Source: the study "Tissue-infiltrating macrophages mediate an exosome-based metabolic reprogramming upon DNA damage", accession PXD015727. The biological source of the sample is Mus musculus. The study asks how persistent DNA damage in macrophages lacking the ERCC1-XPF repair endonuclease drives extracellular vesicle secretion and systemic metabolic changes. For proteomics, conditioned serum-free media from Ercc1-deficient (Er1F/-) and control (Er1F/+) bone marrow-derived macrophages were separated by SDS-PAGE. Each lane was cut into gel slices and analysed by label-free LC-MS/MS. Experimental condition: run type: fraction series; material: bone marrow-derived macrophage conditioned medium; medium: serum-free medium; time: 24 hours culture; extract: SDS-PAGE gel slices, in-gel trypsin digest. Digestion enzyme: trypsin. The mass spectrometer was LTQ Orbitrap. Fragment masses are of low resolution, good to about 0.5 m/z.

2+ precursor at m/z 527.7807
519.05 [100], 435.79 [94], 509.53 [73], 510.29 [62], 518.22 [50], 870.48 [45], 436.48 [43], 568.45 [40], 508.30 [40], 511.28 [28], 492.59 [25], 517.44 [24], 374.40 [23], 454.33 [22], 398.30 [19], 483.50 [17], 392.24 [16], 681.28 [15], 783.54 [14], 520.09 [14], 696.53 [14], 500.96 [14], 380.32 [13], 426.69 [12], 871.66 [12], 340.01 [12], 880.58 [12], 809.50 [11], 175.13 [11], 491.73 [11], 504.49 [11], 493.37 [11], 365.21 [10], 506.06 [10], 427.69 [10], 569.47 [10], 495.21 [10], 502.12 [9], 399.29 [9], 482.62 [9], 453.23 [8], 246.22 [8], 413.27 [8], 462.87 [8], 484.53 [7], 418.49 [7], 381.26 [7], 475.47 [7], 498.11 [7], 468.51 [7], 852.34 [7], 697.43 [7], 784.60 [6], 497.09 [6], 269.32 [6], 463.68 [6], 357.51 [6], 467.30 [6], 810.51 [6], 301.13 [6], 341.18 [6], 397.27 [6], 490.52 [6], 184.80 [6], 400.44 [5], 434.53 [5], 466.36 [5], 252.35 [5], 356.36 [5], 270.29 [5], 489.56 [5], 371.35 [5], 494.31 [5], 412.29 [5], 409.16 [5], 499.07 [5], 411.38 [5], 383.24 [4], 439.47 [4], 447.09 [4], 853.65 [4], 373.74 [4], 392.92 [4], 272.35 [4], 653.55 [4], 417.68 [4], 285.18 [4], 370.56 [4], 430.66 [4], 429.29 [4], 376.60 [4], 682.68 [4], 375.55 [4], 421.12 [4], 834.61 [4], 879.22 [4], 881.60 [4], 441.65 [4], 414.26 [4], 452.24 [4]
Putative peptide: ALSSQH(+57.02)QAR (0.60); else anything else (0.40)
Observed mass: 1053.547 Da
Fragment assignments:
| m/z | ion |
|---|---|
| 175.13 | y1 |
| 246.22 | y2 |
| 272.35 | b3 |
| 356.36 | y3-H2O |
| 374.40 | y3 |
| 375.55 | y3 iso1 |
| 435.79 | y7²⁺ |
| 492.59 | y8²⁺ |
| 519.05 | p-H2O²⁺ |
| 568.45 | y4 |
| 569.47 | y4 iso1 |
| 696.53 | y5 |
| 697.43 | y5 iso1 |
| 783.54 | y6 |
| 784.60 | y6 iso1 |
| 809.50 | b7 |
| 810.51 | b7 iso1 |
| 870.48 | y7 |
| 871.66 | y7 iso1 |
| 880.58 | b8 |
| 881.60 | b8 iso1 |